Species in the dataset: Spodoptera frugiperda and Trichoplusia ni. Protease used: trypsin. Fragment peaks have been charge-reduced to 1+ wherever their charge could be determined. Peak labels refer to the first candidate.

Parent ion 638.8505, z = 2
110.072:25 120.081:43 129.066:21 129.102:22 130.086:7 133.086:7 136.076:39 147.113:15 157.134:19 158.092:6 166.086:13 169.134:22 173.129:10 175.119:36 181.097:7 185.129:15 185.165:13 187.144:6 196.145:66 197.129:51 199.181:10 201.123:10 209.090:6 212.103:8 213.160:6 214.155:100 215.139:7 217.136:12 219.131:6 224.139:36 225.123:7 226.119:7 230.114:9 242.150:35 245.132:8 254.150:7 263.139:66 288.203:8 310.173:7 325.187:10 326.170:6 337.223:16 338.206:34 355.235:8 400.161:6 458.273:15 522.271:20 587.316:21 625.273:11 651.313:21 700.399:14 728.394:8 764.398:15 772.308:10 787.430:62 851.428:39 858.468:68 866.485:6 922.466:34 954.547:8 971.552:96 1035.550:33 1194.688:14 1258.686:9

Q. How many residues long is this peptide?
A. Length: 11 residues.

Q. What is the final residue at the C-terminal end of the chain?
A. Arginine, written R.

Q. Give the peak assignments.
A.
* 175.119 = y1 +R
* 288.203 = y2 +L
* 522.271 = y4 +SM[Oxidation]
* 651.313 = y5 +E
* 764.398 = y6 +L
* 851.428 = y7 +S
* 922.466 = y8 +A
* 1035.550 = y9 +L
* 242.150 = b2 +QI
* 355.235 = b3 +L
* 158.092 = y1-NH3
* 458.273 = y4-CH4SO
* 587.316 = y5-CH4SO
* 700.399 = y6-CH4SO
* 787.430 = y7-CH4SO
* 858.468 = y8-CH4SO
* 971.552 = y9-CH4SO
* 224.139 = b2-H2O
* 225.123 = b2-NH3
* 337.223 = b3-H2O
* 338.206 = b3-NH3
* 214.155 = a2

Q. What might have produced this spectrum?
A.
- QILASLESM[Oxidation]LR [0.99]